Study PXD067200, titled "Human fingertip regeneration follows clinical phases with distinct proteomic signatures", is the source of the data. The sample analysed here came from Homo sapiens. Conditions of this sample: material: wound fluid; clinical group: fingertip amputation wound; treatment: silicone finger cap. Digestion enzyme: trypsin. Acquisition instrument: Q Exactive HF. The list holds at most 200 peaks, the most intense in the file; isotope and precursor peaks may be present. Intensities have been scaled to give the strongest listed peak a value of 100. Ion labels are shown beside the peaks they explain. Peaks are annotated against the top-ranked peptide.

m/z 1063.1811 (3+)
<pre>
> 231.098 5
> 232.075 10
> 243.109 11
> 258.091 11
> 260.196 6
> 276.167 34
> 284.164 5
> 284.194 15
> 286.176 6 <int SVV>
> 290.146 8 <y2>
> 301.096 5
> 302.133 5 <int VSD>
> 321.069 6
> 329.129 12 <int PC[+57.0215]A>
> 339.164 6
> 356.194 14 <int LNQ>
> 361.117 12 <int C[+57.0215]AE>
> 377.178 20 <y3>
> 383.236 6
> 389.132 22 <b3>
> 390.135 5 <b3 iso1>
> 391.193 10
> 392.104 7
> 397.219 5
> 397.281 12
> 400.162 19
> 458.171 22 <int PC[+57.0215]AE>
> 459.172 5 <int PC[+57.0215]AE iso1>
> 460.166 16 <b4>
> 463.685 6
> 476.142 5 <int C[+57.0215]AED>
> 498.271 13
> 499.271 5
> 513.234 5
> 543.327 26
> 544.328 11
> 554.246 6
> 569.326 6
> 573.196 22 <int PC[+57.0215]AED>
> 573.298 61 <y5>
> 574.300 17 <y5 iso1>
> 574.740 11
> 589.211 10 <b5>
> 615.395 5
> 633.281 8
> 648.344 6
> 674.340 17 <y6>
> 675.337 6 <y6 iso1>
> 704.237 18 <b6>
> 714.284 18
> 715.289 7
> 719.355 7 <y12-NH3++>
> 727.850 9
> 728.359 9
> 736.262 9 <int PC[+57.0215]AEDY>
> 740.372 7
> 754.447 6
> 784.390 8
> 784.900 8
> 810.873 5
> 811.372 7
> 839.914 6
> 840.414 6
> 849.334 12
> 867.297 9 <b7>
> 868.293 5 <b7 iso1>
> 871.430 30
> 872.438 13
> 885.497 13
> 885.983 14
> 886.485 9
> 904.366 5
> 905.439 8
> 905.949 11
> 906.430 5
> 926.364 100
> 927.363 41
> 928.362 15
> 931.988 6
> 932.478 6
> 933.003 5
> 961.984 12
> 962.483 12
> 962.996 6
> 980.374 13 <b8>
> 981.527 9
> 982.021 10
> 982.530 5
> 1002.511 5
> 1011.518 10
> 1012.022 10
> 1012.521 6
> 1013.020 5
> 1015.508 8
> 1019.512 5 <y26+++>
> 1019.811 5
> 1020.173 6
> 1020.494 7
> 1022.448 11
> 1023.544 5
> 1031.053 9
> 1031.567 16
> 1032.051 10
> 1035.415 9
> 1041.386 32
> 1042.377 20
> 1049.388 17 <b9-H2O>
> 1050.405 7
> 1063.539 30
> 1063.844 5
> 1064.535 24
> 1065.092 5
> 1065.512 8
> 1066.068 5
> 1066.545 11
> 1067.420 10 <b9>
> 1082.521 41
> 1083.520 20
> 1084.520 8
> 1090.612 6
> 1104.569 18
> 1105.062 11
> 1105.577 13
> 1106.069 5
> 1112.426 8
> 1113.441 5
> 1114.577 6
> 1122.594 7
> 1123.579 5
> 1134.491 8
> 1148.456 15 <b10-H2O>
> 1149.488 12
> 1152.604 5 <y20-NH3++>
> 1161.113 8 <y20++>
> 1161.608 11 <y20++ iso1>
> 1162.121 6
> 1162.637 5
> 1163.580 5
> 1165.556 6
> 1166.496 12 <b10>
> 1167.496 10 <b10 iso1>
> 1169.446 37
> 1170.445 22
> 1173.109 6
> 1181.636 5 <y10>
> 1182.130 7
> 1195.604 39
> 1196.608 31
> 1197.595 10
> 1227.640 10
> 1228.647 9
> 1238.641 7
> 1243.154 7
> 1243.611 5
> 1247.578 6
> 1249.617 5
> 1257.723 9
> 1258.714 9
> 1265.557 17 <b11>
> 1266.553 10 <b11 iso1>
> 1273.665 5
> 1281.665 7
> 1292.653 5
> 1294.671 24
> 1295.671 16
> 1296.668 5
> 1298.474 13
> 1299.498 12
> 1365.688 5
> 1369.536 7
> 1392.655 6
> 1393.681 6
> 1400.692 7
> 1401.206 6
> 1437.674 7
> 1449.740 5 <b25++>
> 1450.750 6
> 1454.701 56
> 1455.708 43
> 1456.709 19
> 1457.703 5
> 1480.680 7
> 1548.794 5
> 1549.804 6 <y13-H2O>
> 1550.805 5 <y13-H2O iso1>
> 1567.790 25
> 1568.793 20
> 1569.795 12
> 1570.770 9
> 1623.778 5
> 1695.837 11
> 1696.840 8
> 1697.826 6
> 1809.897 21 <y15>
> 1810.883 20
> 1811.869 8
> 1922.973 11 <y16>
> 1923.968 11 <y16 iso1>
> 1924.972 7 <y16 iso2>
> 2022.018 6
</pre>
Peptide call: MPC[+57.0215]AEDYLSVVLNQLC[+71.0371]VLHEKTPVSDR - less likely, 35%; else other - more likely than not, 65%
Measured neutral mass: 3186.521 Da